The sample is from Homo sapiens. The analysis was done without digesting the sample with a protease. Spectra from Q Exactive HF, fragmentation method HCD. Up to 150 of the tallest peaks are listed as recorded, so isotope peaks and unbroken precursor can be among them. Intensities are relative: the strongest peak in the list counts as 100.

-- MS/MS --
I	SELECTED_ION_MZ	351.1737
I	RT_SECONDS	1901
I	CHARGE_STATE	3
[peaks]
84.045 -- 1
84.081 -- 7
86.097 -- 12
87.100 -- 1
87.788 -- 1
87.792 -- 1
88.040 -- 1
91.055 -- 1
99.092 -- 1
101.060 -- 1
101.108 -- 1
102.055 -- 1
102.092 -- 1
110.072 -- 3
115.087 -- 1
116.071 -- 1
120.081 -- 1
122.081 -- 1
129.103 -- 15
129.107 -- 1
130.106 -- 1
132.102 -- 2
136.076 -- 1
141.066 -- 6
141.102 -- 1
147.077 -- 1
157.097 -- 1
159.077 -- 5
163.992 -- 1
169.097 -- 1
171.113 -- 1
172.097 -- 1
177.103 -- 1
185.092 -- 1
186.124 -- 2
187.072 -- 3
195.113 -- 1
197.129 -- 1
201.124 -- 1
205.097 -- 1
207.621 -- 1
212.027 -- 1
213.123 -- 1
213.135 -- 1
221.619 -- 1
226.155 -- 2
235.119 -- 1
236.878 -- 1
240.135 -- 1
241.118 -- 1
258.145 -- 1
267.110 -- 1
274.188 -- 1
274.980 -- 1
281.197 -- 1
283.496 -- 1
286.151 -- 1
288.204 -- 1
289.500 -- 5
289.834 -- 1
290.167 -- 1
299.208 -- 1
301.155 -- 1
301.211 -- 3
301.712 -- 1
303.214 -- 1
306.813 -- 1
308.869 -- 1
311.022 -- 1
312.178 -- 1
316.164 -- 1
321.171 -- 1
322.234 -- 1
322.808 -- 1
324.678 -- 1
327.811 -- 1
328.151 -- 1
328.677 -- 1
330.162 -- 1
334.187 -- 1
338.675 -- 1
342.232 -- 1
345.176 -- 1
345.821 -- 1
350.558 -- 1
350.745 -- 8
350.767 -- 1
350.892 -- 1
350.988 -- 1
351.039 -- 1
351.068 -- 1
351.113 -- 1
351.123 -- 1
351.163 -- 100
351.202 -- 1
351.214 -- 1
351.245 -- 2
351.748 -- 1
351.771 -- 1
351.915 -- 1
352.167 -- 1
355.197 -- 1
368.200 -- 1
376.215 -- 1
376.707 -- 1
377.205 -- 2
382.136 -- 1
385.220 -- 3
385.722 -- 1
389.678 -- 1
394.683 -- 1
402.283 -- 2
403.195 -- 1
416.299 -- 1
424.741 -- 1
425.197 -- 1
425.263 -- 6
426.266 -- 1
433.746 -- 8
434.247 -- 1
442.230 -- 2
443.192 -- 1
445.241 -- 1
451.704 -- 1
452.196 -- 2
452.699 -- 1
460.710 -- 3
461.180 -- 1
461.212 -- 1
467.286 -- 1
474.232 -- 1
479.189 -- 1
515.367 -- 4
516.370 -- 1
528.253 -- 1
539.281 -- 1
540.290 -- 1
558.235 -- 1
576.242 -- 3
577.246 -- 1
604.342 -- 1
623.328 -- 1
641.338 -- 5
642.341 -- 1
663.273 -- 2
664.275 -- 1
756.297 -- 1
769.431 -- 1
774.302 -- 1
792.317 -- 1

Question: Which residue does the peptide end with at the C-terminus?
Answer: Leucine or isoleucine (L/I)

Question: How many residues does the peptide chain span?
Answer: Peptide length = 9 residues.

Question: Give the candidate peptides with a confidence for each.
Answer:
  KESPPHEDL: very strong, 99%

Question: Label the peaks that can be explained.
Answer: 132.102 y1, 258.145 b2, 345.176 b3, 442.230 b4, 221.619 b4++, 539.281 b5, 338.675 b6++, 403.195 b7++, 460.710 b8++, 240.135 b2-H2O, 241.118 b2-NH3, 328.151 b3-NH3, 330.162 b6-NH3++, 394.683 b7-NH3++, 451.704 b8-H2O++, 452.196 b8-NH3++, 101.108 a1, 382.136 internal HED, 461.212 internal PPHE, 479.189 internal PHED, 576.242 internal PPHED, 84.045 Imm-E-H2O, 84.081 Imm-K-NH3, 86.097 Imm-L/I, 88.040 Imm-D, 102.055 Imm-E, 110.072 Imm-H, 87.100 Imm-L/I isotope, 452.699 b8-NH3++ isotope, 577.246 internal PPHED isotope